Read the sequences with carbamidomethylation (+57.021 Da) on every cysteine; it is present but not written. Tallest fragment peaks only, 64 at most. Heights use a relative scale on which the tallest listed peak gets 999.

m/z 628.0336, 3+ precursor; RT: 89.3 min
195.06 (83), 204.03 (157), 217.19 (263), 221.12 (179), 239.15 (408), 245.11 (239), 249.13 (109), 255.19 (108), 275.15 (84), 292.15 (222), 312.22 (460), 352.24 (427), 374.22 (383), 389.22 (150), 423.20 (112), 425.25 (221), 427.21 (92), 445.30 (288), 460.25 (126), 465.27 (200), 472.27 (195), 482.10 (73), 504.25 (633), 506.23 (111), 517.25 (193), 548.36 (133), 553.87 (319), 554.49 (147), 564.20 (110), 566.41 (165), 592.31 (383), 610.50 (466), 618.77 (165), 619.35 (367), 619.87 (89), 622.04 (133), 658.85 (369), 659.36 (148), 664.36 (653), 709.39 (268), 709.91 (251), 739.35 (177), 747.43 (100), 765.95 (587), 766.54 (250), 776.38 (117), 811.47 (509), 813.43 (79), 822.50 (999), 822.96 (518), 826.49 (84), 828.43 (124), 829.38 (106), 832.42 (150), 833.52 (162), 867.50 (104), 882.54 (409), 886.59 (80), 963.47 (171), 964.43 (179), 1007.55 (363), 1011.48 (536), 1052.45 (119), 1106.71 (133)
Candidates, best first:
* THLLTPIPYVFKPISR (prob. 0.98)
Modifications: none
Formula: C91H144N22O21
Error: -4.6 ppm
Explained intensity: 42%
Cleavages seen: 9 of 15
Protein's organism: Prymnesium parvum
Observed mass: 1881.079 Da
Marked peaks: 221.12 [b2-H2O], 239.15 [b2], 245.11 [y2-NH3], 352.24 [b3], 374.22 [y6^2+], 465.27 [b4], 472.27 [y4], 548.36 [b5-H2O], 553.87 [y9^2+], 566.41 [b5], 610.50 [y10^2+], 622.04 [prec-H2O^3+], 658.85 [y11^2+], 709.39 [y12^2+], 747.43 [y6], 765.95 [y13^2+], 776.38 [b7], 811.47 [b14^2+], 813.43 [y14-H2O^2+], 822.50 [y14^2+], 828.43 [y7-H2O], 1106.71 [y9]

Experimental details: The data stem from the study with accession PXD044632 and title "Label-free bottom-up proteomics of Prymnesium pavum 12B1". Origin (species): Prymnesium parvum. Digestion of the proteins employed trypsin. Acquisition details: instrument Orbitrap Fusion, fragmentation CID. Fragment m/z values are accurate only to about 0.5.